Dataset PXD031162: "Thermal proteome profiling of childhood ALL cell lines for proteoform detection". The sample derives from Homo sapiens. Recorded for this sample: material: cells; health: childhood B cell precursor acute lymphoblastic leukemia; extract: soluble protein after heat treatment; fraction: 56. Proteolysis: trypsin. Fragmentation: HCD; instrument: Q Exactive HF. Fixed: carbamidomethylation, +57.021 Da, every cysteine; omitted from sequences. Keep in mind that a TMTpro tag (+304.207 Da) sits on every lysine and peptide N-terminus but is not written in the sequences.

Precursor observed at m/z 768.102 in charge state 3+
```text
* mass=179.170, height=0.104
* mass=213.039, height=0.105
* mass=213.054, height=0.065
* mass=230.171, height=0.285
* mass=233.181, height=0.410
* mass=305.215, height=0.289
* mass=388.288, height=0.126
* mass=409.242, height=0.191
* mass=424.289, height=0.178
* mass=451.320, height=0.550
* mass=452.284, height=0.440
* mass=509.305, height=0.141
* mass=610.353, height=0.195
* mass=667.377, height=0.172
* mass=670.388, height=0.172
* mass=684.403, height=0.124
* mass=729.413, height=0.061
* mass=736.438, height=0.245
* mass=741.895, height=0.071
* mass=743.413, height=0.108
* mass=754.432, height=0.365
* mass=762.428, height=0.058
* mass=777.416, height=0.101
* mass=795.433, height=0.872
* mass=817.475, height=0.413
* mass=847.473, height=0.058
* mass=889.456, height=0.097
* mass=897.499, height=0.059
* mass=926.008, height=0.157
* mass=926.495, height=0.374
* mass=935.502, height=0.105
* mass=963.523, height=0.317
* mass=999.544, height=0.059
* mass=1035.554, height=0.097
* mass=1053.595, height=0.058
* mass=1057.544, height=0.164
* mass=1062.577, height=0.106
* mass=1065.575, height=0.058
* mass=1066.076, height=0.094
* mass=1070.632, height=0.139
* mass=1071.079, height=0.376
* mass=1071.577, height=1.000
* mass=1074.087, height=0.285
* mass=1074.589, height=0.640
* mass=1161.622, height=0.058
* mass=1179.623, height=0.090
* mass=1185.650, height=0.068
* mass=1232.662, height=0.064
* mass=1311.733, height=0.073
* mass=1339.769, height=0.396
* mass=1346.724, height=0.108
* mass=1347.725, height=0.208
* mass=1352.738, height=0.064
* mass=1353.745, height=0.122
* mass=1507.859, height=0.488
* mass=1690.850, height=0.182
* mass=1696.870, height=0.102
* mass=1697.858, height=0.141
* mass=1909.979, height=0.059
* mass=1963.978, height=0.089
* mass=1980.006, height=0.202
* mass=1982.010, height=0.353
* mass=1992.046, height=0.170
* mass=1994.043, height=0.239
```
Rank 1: FGTGQPAPTAPRPPGDK (99%)
PTMs: only the fixed ones
Formula: C91[13C]14H166N24[15N]4O29
Calculated monoisotopic mass: 2301.2727 Da
Explained intensity: 48%
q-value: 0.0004
Observed mass: 2301.284 Da
Residues whose order the peaks leave open: P6-A7, P8-T9, P11-R12, P13-D16
Fragment matches:
```text
* mass=179.170, height=0.104 (unknown)
* mass=213.039, height=0.105 (unknown)
* mass=213.054, height=0.065 (unknown)
* mass=230.171, height=0.285 (unknown)
* mass=233.181, height=0.410 (unknown)
* mass=305.215, height=0.289 (intact tag)
* mass=388.288, height=0.126 (unknown)
* mass=409.242, height=0.191 (y5^2)
* mass=424.289, height=0.178 (a1)
* mass=451.320, height=0.550 (y1)
* mass=452.284, height=0.440 (b1)
* mass=509.305, height=0.141 (b2)
* mass=610.353, height=0.195 (b3)
* mass=667.377, height=0.172 (b4)
* mass=670.388, height=0.172 (y10^2)
* mass=684.403, height=0.124 (unknown)
* mass=729.413, height=0.061 (unknown)
* mass=736.438, height=0.245 (unknown)
* mass=741.895, height=0.071 (unknown)
* mass=743.413, height=0.108 (b12^2)
* mass=754.432, height=0.365 (y12^2)
* mass=762.428, height=0.058 (precursor-NH3^3)
* mass=777.416, height=0.101 (b5-H2O)
* mass=795.433, height=0.872 (b5)
* mass=817.475, height=0.413 (y5)
* mass=847.473, height=0.058 (unknown)
* mass=889.456, height=0.097 (unknown)
* mass=897.499, height=0.059 (y15^2)
* mass=926.008, height=0.157 (y16^2)
* mass=926.495, height=0.374 (b16^2)
* mass=935.502, height=0.105 (unknown)
* mass=963.523, height=0.317 (b7)
* mass=999.544, height=0.059 (unknown)
* mass=1035.554, height=0.097 (unknown)
* mass=1053.595, height=0.058 (y7-NH3)
* mass=1057.544, height=0.164 (unknown)
* mass=1062.577, height=0.106 (unknown)
* mass=1065.575, height=0.058 (unknown)
* mass=1066.076, height=0.094 (unknown)
* mass=1070.632, height=0.139 (y7)
* mass=1071.079, height=0.376 (unknown)
* mass=1071.577, height=1.000 (unknown)
* mass=1074.087, height=0.285 (unknown)
* mass=1074.589, height=0.640 (unknown)
* mass=1161.622, height=0.058 (b9)
* mass=1179.623, height=0.090 (unknown)
* mass=1185.650, height=0.068 (unknown)
* mass=1232.662, height=0.064 (b10)
* mass=1311.733, height=0.073 (unknown)
* mass=1339.769, height=0.396 (y10)
* mass=1346.724, height=0.108 (unknown)
* mass=1347.725, height=0.208 (unknown)
* mass=1352.738, height=0.064 (unknown)
* mass=1353.745, height=0.122 (unknown)
* mass=1507.859, height=0.488 (y12)
* mass=1690.850, height=0.182 (unknown)
* mass=1696.870, height=0.102 (unknown)
* mass=1697.858, height=0.141 (unknown)
* mass=1909.979, height=0.059 (unknown)
* mass=1963.978, height=0.089 (unknown)
* mass=1980.006, height=0.202 (unknown)
* mass=1982.010, height=0.353 (unknown)
* mass=1992.046, height=0.170 (unknown)
* mass=1994.043, height=0.239 (unknown)
```